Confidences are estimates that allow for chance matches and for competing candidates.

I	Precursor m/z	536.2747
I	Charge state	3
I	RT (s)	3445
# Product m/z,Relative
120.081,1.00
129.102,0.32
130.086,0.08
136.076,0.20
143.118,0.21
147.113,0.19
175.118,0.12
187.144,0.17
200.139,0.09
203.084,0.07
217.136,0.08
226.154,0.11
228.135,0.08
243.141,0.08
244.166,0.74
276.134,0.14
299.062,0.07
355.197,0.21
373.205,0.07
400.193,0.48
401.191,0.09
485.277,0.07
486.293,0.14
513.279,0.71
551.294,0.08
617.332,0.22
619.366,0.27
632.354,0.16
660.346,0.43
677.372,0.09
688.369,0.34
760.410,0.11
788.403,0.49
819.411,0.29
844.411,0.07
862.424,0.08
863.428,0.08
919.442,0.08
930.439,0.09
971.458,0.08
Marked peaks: 147.11 (y1 +K); 244.17 (y2 +P); 373.21 (y3 +E); 486.29 (y4 +L); 617.33 (y5 +M); 688.37 (y6 +A); 819.41 (y7 +M); 400.19 (b3 +RNE); 513.28 (b4 +I); 660.35 (b5 +F); 788.40 (b6 +Q); 919.44 (b7 +M); 129.10 (y1-18); 130.09 (y1-17); 226.15 (y2-18); 355.20 (y3-18); 930.44 (y8-17); 632.35 (a5); 760.41 (a6); 203.08 (int. MA); 276.13 (int. FQ); 120.08 (Imm-F)
Assignment: RNEIFQMAMLEPK - secure, 99%
Modified residues: none
Theoretical neutral mass: 1605.8007 Da
Precursor mass error: +1.0 ppm
Intensity explained: 77%
Backbone bonds with an ion: 10 of 12
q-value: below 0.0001
Protein match: Fe-S cluster assembly ATP-binding protein (SAMN05192540_1273, A0A1H4LDJ5)
Measured neutral mass: 1605.802 Da
Residues the ladder does not order: R1-E3

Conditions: Derived from Maribacter sp. MAR_2009_72. Sample details: strain: MAR_2009_72 (DSM 29384); material: cells; medium: HaHa_100V with 0.3 g/L casamino acids; treatment: galactose; dose: 2 g/L; time: harvest at OD600 0.25. Digestion enzyme: trypsin. Mass spectrometer Q Exactive HF, fragmentation HCD.